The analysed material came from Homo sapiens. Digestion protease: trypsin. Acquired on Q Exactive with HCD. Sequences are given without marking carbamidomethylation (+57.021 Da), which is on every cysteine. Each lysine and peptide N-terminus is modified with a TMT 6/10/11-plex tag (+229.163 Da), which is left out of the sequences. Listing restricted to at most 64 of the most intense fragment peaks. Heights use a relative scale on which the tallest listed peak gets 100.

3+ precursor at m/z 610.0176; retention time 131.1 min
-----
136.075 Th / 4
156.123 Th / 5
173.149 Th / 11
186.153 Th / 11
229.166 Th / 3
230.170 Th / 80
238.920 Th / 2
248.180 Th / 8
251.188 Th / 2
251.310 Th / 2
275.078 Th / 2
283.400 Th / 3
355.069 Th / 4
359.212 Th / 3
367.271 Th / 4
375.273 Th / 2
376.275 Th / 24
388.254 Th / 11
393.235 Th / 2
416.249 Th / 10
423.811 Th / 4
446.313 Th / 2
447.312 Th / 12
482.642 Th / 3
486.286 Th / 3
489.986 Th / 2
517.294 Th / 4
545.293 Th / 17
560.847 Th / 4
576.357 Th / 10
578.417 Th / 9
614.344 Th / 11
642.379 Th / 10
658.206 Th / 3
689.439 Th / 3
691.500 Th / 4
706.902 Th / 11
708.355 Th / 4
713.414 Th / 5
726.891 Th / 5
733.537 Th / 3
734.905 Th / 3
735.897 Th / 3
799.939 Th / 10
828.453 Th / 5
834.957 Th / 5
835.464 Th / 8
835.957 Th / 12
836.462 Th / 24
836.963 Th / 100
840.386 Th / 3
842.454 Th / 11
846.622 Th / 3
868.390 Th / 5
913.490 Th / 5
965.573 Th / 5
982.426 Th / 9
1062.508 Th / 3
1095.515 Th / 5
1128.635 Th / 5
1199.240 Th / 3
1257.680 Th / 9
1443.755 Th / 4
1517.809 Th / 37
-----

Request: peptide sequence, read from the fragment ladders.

Precursor (3+) at m/z 610.0176: neutral mass 1827.031 Da.

y series, C-terminal residue first, counted from water plus a proton (19.018):
y1 376.275: +357.257 = K(+229.16)
y2 733.537: +357.262 = K(+229.16)
y3 846.622: +113.085 = L/I
End of the y ladder to MH+: 981.42 = a gap (residues unknown)

Take a proton (1.007) as the start and read the b series from the N-terminus:
b1 416.249: +415.242 = W with the terminal +229.16
b2 545.293: +129.044 = E
b3 708.355: +163.062 = Y
b4 868.390: +160.035 = C(+57.02)
b5 982.426: +114.036 = N
b6 1095.515: +113.089 = L/I
The last b ion falls 714.51 short of MH+ minus water, which corresponds to tentatively K(+229.16) + K(+229.16)

Assigned peptide WEYCNLKK, theoretical mass 1827.032 Da. The masses do not tell L from I, so that choice is not read from the ladders.

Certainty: firm, 99%
Annotated peaks:
136.075,Y immonium
230.170,cleaved tag
367.271,y2²⁺
376.275,y1
388.254,a1
416.249,b1
423.811,y3²⁺
517.294,a2
545.293,b2
560.847,y5²⁺
642.379,y6²⁺
706.902,y7²⁺
708.355,b3
726.891,b7²⁺
733.537,y2
840.386,a4
846.622,y3
868.390,b4
982.426,b5
1095.515,b6